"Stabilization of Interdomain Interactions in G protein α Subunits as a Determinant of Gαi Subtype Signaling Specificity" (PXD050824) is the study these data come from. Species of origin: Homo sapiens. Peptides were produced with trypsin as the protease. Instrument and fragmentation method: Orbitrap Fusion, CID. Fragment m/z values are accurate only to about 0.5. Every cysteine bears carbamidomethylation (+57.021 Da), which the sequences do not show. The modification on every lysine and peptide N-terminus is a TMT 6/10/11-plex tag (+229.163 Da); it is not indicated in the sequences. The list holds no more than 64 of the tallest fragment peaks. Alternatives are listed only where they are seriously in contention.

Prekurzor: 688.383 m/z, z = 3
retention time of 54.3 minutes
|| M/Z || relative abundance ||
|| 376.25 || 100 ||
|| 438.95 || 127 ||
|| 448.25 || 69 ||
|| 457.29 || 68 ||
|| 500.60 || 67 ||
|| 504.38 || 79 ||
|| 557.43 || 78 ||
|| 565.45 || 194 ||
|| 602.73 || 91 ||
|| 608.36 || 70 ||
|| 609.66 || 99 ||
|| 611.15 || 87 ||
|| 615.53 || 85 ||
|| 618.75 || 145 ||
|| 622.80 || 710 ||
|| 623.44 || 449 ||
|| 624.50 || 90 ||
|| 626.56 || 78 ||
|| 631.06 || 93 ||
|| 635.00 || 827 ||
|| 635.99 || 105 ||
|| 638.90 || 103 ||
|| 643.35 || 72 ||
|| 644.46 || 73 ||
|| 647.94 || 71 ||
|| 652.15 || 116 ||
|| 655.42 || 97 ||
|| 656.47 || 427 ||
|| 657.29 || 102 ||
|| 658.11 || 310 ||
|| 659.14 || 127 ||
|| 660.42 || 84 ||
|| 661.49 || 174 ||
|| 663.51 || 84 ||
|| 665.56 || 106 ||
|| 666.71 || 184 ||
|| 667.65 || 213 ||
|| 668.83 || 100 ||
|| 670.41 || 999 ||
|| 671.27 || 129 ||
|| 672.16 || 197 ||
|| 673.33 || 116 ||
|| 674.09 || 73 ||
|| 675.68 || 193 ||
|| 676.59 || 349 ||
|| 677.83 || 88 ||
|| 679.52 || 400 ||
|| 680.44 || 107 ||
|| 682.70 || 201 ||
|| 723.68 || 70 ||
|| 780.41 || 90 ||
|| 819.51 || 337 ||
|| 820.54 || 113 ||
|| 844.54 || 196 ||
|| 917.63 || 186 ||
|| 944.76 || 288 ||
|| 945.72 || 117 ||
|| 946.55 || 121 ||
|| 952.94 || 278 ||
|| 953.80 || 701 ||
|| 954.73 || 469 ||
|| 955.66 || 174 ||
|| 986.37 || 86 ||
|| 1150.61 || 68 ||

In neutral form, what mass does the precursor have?
Using (m/z − 1.00728) × 3, the mass is 2062.127 Da.

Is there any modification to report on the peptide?
None.

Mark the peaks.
{"376.25": "y1 +K", "504.38": "y2 +Q", "819.51": "y5 +NSN", "565.45": "b6 2+", "622.80": "b7 2+ +D", "723.68": "b9 2+ +NS", "780.41": "b10 2+ +N", "844.54": "b11 2+ +Q", "682.70": "precursor-H2O 3+", "820.54": "y5 M+1"}

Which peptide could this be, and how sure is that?
GQVKEEDNSNQK 0.98

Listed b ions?
b6, b7, b9, b10 and b11.

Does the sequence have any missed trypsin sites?
After K4; 1 in total.

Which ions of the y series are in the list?
y1, y2 and y5.